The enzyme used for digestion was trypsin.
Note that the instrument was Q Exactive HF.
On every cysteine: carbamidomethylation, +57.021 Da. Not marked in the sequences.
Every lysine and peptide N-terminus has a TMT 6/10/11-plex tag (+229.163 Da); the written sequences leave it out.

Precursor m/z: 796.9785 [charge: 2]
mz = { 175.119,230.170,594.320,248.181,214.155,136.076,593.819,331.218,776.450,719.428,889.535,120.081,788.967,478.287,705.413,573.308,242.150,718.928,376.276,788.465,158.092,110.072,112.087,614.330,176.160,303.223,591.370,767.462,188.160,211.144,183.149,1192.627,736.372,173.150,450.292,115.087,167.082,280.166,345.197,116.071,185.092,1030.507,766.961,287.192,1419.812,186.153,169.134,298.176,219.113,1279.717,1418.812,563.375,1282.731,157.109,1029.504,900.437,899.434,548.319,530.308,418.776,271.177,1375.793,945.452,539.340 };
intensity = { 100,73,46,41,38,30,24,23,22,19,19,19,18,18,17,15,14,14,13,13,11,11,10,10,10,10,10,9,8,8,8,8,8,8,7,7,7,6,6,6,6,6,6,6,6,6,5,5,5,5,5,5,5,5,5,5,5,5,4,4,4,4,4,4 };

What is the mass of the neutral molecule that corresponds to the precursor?
Take the m/z, subtract 1.00728, multiply what remains by 2, and you get 1591.942 Da.

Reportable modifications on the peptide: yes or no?
No modification to report.

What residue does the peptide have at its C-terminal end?
R, arginine.

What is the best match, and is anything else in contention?
- TFINALPIYRR (0.99)

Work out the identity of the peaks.
y1 +R at 175.119, b1 +T at 331.218, b2 +F at 478.287, b3 +I at 591.370, b4 +N at 705.413, b5 +A at 776.450, b6 +L at 889.535, y1-H2O at 157.109, y1-NH3 at 158.092, a1 at 303.223, a2 at 450.292, a3 at 563.375, precursor-NH3 2+ at 788.465, internal PIYR at 530.308, R-NH3 immonium at 112.087, F immonium at 120.081, Y immonium at 136.076, intact tag at 230.170, precursor-NH3 2+ 13C at 788.967

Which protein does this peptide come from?
Photosystem I reaction center subunit XI (psaL, P95822), residues 29 to 39 (shared; other genes: 1).

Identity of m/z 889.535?
What appears at m/z 889.535 is b6, namely the first 6 residues (TFINAL), charge 1+.